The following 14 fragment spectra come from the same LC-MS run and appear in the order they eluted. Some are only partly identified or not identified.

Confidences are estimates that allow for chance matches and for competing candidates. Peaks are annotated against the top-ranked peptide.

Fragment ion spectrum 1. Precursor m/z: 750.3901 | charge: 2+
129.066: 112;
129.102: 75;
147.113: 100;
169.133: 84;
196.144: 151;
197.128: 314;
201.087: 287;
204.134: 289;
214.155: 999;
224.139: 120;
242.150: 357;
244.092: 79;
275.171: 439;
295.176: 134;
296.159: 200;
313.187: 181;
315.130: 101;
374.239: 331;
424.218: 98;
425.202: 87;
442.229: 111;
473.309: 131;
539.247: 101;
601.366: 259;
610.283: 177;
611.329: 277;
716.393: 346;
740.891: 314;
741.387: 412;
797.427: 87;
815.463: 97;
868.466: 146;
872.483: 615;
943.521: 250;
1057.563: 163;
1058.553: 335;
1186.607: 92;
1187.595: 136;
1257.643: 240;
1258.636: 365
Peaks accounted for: a2+ = 214.155 | y10+ = 872.483 | y3+ = 275.171 | prec-H2O++ = 741.387 | y14+ = 1258.636 | b2+ = 242.150 | y8+ = 716.393 | y12+ = 1058.553 | y4+ = 374.239 | y2+ = 204.134 | AE internal = 201.087 | y7+ = 601.366 | y11+ = 943.521 | b3-NH3+ = 296.159 | b3+ = 313.187 | b6-H2O+ = 610.283 | y13+ = 1187.595 | b3-H2O+ = 295.176 | y5+ = 473.309 | b2-H2O+ = 224.139 | AG internal = 129.066 | b4+ = 442.229 | b5-H2O+ = 539.247 | y1+ = 147.113 | b4-H2O+ = 424.218 | y9+ = 815.463 | b4-NH3+ = 425.202 | N[Deamidated]AG internal = 244.092 | y1-H2O+ = 129.102
Leading candidate: QIAEN[Deamidated]AGVDGAVVAGK
Match confidence: medium, 80%
Also possible: QIAENAGVDGAVVAGK as its M+1 isotope [very low, 20%]

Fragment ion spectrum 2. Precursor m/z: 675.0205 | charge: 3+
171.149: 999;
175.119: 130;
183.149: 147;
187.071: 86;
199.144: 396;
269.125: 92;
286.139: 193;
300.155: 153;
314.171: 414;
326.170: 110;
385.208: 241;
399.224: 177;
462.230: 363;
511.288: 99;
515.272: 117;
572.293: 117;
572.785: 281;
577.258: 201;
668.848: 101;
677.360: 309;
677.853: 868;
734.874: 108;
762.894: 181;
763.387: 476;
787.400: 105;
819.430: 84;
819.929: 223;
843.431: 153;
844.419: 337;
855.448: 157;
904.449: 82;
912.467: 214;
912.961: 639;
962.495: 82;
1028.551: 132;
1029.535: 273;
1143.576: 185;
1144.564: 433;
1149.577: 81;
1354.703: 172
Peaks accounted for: a2+ = 171.149 | y13++ = 677.853 | y18++ = 912.961 | y15++ = 763.387 | y11+ = 1144.564 | b3+ = 314.171 | b2+ = 199.144 | y4+ = 462.230 | y8+ = 844.419 | y11++ = 572.785 | y10+ = 1029.535 | b4+ = 385.208 | y16++ = 819.929 | y5+ = 577.258 | VDA internal = 286.139 | VDAL internal = 399.224 | y13+ = 1354.703 | y17++ = 855.448 | DAL internal = 300.155 | y1+ = 175.119 | y10++ = 515.272 | PID internal = 326.170 | y14++ = 734.874 | y7+ = 787.400 | y13-H2O++ = 668.848 | PIDGK internal = 511.288 | GNP internal = 269.125 | DA internal = 187.071 | y18-NH3++ = 904.449 | y19++ = 962.495
Leading candidate: VVDALGNPIDGKGPLN[Deamidated]ASER
Match confidence: high, 99%
Molecular formula: C86H143N25O31; Monoisotopic mass: 2022.0382 Da; Bonds covered: 14 of 19

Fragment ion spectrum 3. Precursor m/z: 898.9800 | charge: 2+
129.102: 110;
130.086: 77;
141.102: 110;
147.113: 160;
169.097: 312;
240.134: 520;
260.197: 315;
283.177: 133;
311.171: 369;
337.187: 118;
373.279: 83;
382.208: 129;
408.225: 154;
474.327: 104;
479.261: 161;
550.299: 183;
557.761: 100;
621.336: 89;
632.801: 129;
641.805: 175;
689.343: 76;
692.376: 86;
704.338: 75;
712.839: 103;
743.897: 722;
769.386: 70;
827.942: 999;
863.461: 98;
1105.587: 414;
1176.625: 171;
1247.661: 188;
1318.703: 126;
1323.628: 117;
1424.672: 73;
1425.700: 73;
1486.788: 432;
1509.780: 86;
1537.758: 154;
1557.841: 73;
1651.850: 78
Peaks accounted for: y18++ = 827.942 | y16++ = 743.897 | b3+ = 240.134 | y16+ = 1486.788 | y11+ = 1105.587 | b4+ = 311.171 | y2+ = 260.197 | AP internal = 169.097 | y13+ = 1247.661 | b7+ = 550.299 | y12+ = 1176.625 | b6+ = 479.261 | y1+ = 147.113 | b18+ = 1537.758 | b5+ = 408.225 | a4+ = 283.177 | PAAAA internal = 382.208 | y14+ = 1318.703 | APAP internal = 337.187 | b16+ = 1323.628 | AP-CO internal = 141.102 | y1-H2O+ = 129.102 | y4+ = 474.327 | y19++ = 863.461 | b8+ = 621.336 | b9+ = 692.376 | y3+ = 373.279 | y1-NH3+ = 130.086 | b17+ = 1424.672
Leading candidate: AAPAPAAAAPAGPSAETILK with a sodium ion in place of a proton (+21.982 Da) (unlocalised)
Match confidence: fairly high, 90%

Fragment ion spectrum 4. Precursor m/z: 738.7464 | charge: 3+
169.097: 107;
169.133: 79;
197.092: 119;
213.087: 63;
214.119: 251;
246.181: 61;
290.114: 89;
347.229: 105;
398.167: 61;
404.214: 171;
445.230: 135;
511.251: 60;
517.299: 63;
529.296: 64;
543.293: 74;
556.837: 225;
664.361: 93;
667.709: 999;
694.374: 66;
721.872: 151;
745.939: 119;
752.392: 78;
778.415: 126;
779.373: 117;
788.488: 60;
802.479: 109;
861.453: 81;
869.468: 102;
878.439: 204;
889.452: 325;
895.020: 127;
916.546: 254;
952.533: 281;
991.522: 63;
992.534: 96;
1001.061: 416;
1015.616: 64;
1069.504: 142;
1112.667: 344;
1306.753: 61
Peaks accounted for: y22+++ = 667.709 | y22++ = 1001.061 | y12+ = 1112.667 | y21++ = 952.533 | y10+ = 916.546 | b2+ = 214.119 | y12++ = 556.837 | y20++ = 895.020 | y16++ = 745.939 | b2-NH3+ = 197.092 | y17++ = 802.479 | y3+ = 347.229 | y11+ = 1015.616 | PN[Deamidated] internal = 213.087 | y14+ = 1306.753 | PN[Deamidated]GGA internal = 398.167 | y2+ = 246.181 | y8+ = 788.488 | PN[Deamidated]GGAI internal = 511.251
Leading candidate: VNPN[Deamidated]GGAIALGHPVGATGALVTVK
Match confidence: fairly high, 90%
Molecular formula: C98H164N28O30; Monoisotopic mass: 2213.2168 Da; Bonds covered: 12 of 23

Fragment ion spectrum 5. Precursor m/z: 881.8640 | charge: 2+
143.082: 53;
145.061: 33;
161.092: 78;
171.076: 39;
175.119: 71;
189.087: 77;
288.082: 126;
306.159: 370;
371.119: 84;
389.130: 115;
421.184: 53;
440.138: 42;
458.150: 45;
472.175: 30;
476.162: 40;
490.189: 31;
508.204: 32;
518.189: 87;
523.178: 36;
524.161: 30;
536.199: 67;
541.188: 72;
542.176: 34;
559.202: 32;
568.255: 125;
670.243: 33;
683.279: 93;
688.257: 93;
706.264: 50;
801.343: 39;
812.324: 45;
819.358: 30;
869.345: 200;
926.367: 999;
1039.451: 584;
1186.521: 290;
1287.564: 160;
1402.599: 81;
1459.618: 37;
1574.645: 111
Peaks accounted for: y8+ = 926.367 | y9+ = 1039.451 | y2+ = 306.159 | y10+ = 1186.521 | y7+ = 869.345 | y11+ = 1287.564 | N[Deamidated]GD internal = 288.082 | y4+ = 568.255 | TN[Deamidated]GD internal = 389.130 | y14+ = 1574.645 | y5+ = 683.279 | y12+ = 1402.599 | a2+ = 161.092 | b2+ = 189.087 | y1+ = 175.119 | y3+ = 421.184 | b7-H2O+ = 706.264 | b5-H2O+ = 458.150 | y6+ = 812.324 | b5+ = 476.162 | b2-H2O+ = 171.076 | y13+ = 1459.618 | b6-H2O+ = 559.202 | b8-H2O+ = 819.358
Leading candidate: STN[Deamidated]GDTFLGGEDFDMR
Match confidence: high, 99%
Molecular formula: C73H107N19O30S; Monoisotopic mass: 1761.7152 Da; Bonds covered: 14 of 15

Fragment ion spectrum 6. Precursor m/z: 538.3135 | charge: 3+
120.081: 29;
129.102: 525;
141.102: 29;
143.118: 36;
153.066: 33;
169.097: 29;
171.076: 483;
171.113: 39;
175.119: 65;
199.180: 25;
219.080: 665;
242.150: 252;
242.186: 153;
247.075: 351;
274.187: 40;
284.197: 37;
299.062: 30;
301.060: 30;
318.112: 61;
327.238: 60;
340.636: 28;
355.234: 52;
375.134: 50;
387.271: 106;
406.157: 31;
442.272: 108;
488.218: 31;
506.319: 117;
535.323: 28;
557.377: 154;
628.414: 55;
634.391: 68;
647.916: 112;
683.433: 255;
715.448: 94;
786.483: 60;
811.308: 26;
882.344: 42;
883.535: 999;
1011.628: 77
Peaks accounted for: y9+ = 883.535 | a2+ = 219.080 | b2+ = 247.075 | y14++ = 683.433 | AGL internal = 242.150 | y5+ = 557.377 | LK internal = 242.186 | y10++ = 506.319 | y13++ = 647.916 | y9++ = 442.272 | y3+ = 387.271 | y7+ = 715.448 | y10+ = 1011.628 | y1+ = 175.119 | b3+ = 318.112 | y8+ = 786.483 | y6+ = 628.414 | AGLL internal = 355.234 | b4+ = 375.134 | y2+ = 274.187 | GL internal = 171.113 | GLL internal = 284.197 | GL-CO internal = 143.118 | b5+ = 488.218 | PA-CO internal = 141.102 | PA internal = 169.097
Leading candidate: DMAGLLKPASAGILVR as its M+1 isotope
Match confidence: high, 99%
Molecular formula: C71H126N20O20S; Monoisotopic mass: 1610.9178 Da; Bonds covered: 13 of 15

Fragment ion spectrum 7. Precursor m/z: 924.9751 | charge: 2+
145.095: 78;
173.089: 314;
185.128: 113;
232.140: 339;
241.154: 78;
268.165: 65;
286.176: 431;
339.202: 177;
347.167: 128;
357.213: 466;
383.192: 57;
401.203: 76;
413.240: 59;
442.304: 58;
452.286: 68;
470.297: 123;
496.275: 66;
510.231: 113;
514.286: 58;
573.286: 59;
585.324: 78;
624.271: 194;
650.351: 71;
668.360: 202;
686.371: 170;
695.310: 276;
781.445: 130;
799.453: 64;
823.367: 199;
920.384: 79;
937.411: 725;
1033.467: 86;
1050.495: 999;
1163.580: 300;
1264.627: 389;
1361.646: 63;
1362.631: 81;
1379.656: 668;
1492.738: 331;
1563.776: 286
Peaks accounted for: y9+ = 1050.495 | y8+ = 937.411 | y12+ = 1379.656 | b4+ = 357.213 | b3+ = 286.176 | y11+ = 1264.627 | y2+ = 232.140 | y13+ = 1492.738 | b2+ = 173.089 | y10+ = 1163.580 | y14+ = 1563.776 | y6+ = 695.310 | b7-H2O+ = 668.360 | y7+ = 823.367 | y5+ = 624.271 | b4-H2O+ = 339.202 | b7+ = 686.371 | b8-H2O+ = 781.445 | y3+ = 347.167 | b5+ = 470.297 | AI internal = 185.128 | y4+ = 510.231 | y9-NH3+ = 1033.467 | y12-NH3+ = 1362.631 | y8-NH3+ = 920.384 | a2+ = 145.095 | b6+ = 585.324 | ALDT internal = 401.203 | b5-H2O+ = 452.286 | b3-H2O+ = 268.165 | b8+ = 799.453 | y12-H2O+ = 1361.646 | IALD internal = 413.240 | a5+ = 442.304
Leading candidate: TAIALDTILNQANYN[Deamidated]GR
Match confidence: high, 99%
Molecular formula: C79H129N23O28; Monoisotopic mass: 1847.9377 Da; Bonds covered: 14 of 16

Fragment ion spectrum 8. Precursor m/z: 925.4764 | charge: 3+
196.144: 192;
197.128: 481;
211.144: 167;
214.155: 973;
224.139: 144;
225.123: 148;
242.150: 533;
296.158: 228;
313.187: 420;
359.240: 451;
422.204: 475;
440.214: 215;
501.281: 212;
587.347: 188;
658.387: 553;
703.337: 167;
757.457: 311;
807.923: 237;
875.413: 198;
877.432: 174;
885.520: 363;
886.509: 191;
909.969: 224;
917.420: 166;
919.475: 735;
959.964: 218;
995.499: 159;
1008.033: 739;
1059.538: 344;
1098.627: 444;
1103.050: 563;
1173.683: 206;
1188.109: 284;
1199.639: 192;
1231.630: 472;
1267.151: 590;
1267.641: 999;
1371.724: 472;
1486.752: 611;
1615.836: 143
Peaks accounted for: a2+ = 214.155 | y20++ = 1008.033 | prec-H2O+++ = 919.475 | y15+ = 1486.752 | y26++ = 1267.151 | y22++ = 1103.050 | y6+ = 658.387 | b2+ = 242.150 | PV internal = 197.128 | y25++ = 1231.630 | y14+ = 1371.724 | y3+ = 359.240 | y11+ = 1098.627 | b3+ = 313.187 | y8+ = 885.520 | y21++ = 1059.538 | y7+ = 757.457 | y24++ = 1188.109 | y16++ = 807.923 | b3-NH3+ = 296.158 | y18++ = 909.969 | b5-NH3+ = 440.214 | y5+ = 587.347 | b11-H2O+ = 995.499 | b2-NH3+ = 225.123 | b2-H2O+ = 224.139
Leading candidate: QLASGLSCPVGFKN[+0.9840]GTDGGVQVALDAIR
Match confidence: fairly high, 90%

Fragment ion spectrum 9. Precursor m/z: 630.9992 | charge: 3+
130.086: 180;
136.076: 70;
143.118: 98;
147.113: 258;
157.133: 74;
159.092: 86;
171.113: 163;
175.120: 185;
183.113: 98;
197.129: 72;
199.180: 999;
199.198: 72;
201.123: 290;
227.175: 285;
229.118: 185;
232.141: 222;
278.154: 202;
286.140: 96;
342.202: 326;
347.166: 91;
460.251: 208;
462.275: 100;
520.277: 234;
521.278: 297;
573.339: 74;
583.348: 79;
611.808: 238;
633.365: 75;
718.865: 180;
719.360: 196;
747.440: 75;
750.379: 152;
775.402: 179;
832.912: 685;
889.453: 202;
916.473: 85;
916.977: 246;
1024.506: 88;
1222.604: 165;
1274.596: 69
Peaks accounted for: a2+ = 199.180 | y15++ = 832.912 | b3+ = 342.202 | TV internal = 201.123 | b2+ = 227.175 | y1+ = 147.113 | y11++ = 611.808 | y16++ = 889.453 | y2+ = 278.154 | LD internal = 229.118 | y1-NH3+ = 130.086 | y14++ = 775.402 | y11+ = 1222.604 | y4+ = 462.275 | TV-H2O internal = 183.113 | y9+ = 1024.506
Leading candidate: LLDIVDPTPQTVDALMK + a sodium ion in place of a proton (+21.982 Da) (site open)
Match confidence: fairly high, 90%

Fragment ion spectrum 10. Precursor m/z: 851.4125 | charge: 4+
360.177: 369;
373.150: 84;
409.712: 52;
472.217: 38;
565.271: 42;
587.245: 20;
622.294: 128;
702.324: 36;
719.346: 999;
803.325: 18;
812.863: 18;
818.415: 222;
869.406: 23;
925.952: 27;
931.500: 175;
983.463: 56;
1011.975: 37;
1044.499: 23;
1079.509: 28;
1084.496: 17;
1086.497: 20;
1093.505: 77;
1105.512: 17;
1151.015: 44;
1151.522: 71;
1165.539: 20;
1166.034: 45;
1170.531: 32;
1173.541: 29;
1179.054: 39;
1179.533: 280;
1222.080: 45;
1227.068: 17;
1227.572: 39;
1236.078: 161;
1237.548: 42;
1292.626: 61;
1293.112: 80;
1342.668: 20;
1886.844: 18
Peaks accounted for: y7+ = 719.346 | y7++ = 360.177 | b22++ = 1179.533 | y8+ = 818.415 | y9+ = 931.500 | b23++ = 1236.078 | y6+ = 622.294 | b3+ = 373.150 | b20++ = 1093.505 | b21++ isotope = 1151.522 | b18++ = 983.463 | y8++ = 409.712 | b21++ = 1151.015 | y5+ = 565.271 | b23-H2O++ isotope = 1227.572 | b4+ = 472.217 | b19++ = 1011.975 | y7-NH3+ = 702.324 | b22-H2O++ = 1170.531 | b10+ = 1173.541 | b17++ = 925.952 | b16++ = 869.406 | b9+ = 1044.499 | b5+ = 587.245 | b7+ = 803.325 | b15++ = 812.863 | b23-H2O++ = 1227.068 | b20-H2O++ = 1084.496
Leading candidate: ADWVDSEKLEGEGAHLLDGYN[Deamidated]GIIVPGGFGER as its M+1 isotope
Match confidence: fairly high, 90%
Molecular formula: C151H225N39O51; Monoisotopic mass: 3400.6212 Da; Bonds covered: 19 of 31

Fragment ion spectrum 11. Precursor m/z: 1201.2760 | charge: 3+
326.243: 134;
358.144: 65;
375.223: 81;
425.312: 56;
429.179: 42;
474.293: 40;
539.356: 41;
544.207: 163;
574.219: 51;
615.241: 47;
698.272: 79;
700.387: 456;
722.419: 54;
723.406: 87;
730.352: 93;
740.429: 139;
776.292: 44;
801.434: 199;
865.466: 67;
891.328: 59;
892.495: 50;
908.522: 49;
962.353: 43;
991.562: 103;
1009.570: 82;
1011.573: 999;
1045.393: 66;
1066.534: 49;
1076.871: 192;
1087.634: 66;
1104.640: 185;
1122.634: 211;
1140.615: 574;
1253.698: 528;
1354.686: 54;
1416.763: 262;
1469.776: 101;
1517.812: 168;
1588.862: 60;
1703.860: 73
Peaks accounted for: y9+ = 1011.573 | y10+ = 1140.615 | b12+ = 1253.698 | y6+ = 700.387 | y12+ = 1416.763 | y7+ = 801.434 | b11-H2O+ = 1104.640 | y13+ = 1517.812 | PEMAD internal = 544.207 | b7+ = 740.429 | b3+ = 326.243 | b10-H2O+ = 991.562 | b14+ = 1469.776 | b7-NH3+ = 723.406 | b10+ = 1009.570 | y3+ = 375.223 | y15+ = 1703.860 | PEM internal = 358.144 | y14+ = 1588.862 | b4+ = 425.312 | b7-H2O+ = 722.419 | y19++ = 1066.534 | b9+ = 908.522 | PEMADA internal = 615.241 | PEMA internal = 429.179 | b5+ = 539.356 | y4+ = 474.293
Leading candidate: VILVNSNPATIMTDPEMADATYIEPITPEVVEK as its M+1 isotope
Match confidence: high, 99%
Molecular formula: C159H258N36O54S2; Monoisotopic mass: 3599.7991 Da; Bonds covered: 18 of 32

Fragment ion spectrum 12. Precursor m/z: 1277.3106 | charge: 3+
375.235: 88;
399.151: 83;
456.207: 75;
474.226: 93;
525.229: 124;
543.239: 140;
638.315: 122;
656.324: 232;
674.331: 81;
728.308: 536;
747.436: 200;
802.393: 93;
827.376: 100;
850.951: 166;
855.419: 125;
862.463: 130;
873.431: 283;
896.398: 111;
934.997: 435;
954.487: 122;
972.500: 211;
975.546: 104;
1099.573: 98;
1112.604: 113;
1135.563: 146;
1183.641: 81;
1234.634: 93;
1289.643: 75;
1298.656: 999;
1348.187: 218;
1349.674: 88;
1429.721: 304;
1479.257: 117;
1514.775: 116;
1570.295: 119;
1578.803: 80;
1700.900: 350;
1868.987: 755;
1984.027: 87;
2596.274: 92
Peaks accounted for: y25++ = 1298.656 | y18+ = 1868.987 | y18++ = 934.997 | y16+ = 1700.900 | y27++ = 1429.721 | b9+ = 873.431 | b7-H2O+ = 656.324 | y26++ = 1348.187 | b10+ = 972.500 | y7+ = 747.436 | y16++ = 850.951 | b11+ = 1135.563 | b6-H2O+ = 543.239 | y8+ = 862.463 | b9-H2O+ = 855.419 | b10-H2O+ = 954.487 | y30-NH3++ = 1570.295 | y28++ = 1479.257 | y29++ = 1514.775 | y10+ = 1112.604 | y9+ = 975.546 | y21++ = 1099.573 | b8+ = 802.393 | b12+ = 1234.634 | y25+ = 2596.274 | y3+ = 375.235 | y19+ = 1984.027 | PADD internal = 399.151 | b7+ = 674.331 | y11+ = 1183.641 | y30++ = 1578.803 | y25-H2O++ = 1289.643 | b5-H2O+ = 456.207
Leading candidate: N[Deamidated]GSITSIQAVYVPADDLTDPAPATTFAHLDATTVLSR
Match confidence: fairly high, 85%
Molecular formula: C168H265N43O59; Monoisotopic mass: 3828.9058 Da; Bonds covered: 16 of 36

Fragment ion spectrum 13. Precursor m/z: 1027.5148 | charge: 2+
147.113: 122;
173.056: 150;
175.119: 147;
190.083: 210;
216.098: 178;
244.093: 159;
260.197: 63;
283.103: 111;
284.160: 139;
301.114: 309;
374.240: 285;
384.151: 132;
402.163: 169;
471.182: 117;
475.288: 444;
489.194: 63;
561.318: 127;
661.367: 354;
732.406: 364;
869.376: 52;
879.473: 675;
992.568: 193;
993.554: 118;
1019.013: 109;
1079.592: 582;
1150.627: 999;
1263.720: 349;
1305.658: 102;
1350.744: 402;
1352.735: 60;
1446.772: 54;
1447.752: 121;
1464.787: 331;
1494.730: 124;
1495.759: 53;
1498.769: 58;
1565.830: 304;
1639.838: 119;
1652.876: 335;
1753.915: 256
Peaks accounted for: y11+ = 1150.627 | y8+ = 879.473 | y10+ = 1079.592 | y5+ = 475.288 | y13+ = 1350.744 | y7+ = 732.406 | y6+ = 661.367 | y12+ = 1263.720 | y16+ = 1652.876 | y14+ = 1464.787 | b3+ = 301.114 | y15+ = 1565.830 | y4+ = 374.240 | y17+ = 1753.915 | y9+ = 992.568 | TN internal = 216.098 | b4+ = 402.163 | N[Deamidated]Q internal = 244.093 | b2+ = 173.056 | b4-H2O+ = 384.151 | y1+ = 147.113 | y14-NH3+ = 1447.752 | b5-H2O+ = 471.182 | b3-H2O+ = 283.103 | y2+ = 260.197 | b5+ = 489.194 | y14-H2O+ = 1446.772
Leading candidate: GN[Deamidated]QTSTNSIASIFAWTGGLK
Match confidence: fairly high, 95%
Molecular formula: C90H140N24O31; Monoisotopic mass: 2053.0116 Da; Bonds covered: 17 of 19

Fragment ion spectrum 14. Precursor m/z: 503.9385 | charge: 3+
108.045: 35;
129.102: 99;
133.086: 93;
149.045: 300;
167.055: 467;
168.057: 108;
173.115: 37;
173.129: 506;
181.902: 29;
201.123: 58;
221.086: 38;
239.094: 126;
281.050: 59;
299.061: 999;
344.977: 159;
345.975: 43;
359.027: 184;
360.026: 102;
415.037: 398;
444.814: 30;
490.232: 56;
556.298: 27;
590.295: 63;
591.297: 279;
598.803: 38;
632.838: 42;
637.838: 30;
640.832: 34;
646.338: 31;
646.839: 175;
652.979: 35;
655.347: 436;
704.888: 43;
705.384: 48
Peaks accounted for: no ion series assigned
Leading candidate: unidentified

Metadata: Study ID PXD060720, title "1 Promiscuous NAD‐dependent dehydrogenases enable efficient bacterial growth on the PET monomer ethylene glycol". The biological material was derived from Paracoccus denitrificans SD1. Recorded for this sample: material: cells. Enzyme used for proteolysis: trypsin. Tandem mass spectra were obtained on Orbitrap Exploris 480 by means of HCD fragmentation.